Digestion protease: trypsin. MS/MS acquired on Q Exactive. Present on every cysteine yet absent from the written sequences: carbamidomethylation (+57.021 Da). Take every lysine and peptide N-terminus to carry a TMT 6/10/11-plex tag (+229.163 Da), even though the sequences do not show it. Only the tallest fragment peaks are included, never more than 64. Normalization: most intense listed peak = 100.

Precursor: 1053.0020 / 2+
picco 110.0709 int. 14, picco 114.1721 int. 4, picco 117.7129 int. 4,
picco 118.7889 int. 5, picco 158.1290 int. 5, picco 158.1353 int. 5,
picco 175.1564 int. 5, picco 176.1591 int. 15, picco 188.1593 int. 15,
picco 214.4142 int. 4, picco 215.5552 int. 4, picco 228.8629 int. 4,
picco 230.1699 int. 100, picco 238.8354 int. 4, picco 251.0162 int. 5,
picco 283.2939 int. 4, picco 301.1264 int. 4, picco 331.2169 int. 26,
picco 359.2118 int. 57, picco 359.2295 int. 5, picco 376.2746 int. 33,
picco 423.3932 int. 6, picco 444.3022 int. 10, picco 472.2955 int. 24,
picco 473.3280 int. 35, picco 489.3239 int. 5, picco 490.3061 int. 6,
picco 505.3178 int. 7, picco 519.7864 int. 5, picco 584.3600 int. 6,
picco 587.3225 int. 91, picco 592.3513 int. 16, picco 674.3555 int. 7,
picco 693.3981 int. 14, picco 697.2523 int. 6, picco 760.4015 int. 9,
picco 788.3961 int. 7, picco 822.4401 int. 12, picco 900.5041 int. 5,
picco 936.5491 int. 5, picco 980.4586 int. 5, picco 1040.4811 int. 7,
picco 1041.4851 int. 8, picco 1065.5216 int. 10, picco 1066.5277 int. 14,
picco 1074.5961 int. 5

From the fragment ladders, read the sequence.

The precursor ion at m/z 1053.0020 carries charge 2+, so its neutral mass is 2103.989 Da.

The y ions, taken from the C-terminus, build up from water plus a proton (19.018):
y1 376.2746: +357.2568 = K(+229.16)
y2 505.3178: +129.0432 = E
y3 592.3513: +87.0335 = S
y4 693.3981: +101.0468 = T
y5 822.4401: +129.0420 = E
y? 1065.5216: +243.0815 = possibly D + Q, or E + N, or G + W
Mass difference, last y ion to MH+: 1039.48 = a stretch that the mass alone does not identify

b ladder (N-terminus first), start = proton (1.007):
b1 359.2118: +358.2045 = E with the terminal +229.16
b2 472.2955: +113.0837 = L/I
b3 587.3225: +115.0270 = tentatively D
b4 674.3555: +87.0330 = S
b5 788.3961: +114.0406 = N
b7 1040.4811: +252.0850 = possibly D + H

The steps fix EL{115.0270}SN{252.0850}{243.0815}ETSEK, where a mass stands for residues that they leave open. I and L are not distinguished.

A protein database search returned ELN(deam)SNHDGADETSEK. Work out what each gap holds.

N(deam) weighs 115.027, for the gap of 115.0270.
HD weighs 252.086, for the gap of 252.0850.
GAD weighs 243.086, for the gap of 243.0815.
Its calculated mass is 2103.996 Da, and the precursor gives 2103.989.

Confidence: high, 99%
Matched peaks: imm(H) (110.0709), intact tag (230.1699), a1 (331.2169), b1 (359.2118), y1 (376.2746), a2 (444.3022), b2 (472.2955), y2 (505.3178), b3 (587.3225), y3 (592.3513), b4 (674.3555), y4 (693.3981), a5 (760.4015), b5 (788.3961), y5 (822.4401), b7 (1040.4811), b7 iso1 (1041.4851), y8 (1065.5216), y8 iso1 (1066.5277)